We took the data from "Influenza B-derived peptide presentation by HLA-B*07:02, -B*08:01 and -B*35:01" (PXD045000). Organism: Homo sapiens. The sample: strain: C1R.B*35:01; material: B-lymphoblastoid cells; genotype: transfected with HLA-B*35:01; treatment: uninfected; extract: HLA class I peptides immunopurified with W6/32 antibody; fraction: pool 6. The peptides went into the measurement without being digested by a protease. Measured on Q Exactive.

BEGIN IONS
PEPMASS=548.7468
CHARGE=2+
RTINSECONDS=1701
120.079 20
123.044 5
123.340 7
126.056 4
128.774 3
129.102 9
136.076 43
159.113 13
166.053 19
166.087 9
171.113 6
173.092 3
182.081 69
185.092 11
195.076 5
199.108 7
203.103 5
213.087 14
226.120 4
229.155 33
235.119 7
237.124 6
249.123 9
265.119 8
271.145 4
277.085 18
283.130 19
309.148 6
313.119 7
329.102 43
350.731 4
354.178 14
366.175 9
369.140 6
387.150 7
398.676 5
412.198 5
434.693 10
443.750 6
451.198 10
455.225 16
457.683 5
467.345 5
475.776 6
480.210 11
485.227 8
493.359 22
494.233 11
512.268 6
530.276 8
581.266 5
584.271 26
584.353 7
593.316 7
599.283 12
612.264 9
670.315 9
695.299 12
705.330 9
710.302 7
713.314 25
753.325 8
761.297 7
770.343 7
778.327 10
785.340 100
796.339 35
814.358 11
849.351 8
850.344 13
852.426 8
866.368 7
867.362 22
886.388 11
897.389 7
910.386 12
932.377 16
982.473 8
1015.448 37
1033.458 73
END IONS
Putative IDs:
  TPQQEETTY (prob. 99%)
Modifications: none | Formula: C46H69N11O20 | Share of listed intensity explained: 26% | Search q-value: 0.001 | Organism: Homo sapiens | Neutral mass: 1095.479 Da
Assigned peaks:
Y immonium 136.076
a2 171.113
y1 182.081
b2 199.108
y2-H2O 265.119
y2 283.130
PQQ internal 354.178
QEE-H2O internal 369.140
QEE internal 387.150
b4 455.225
b5 584.271
PQQEE internal 612.264
b6-H2O 695.299
b6 713.314
b7 814.358
b8-H2O 897.389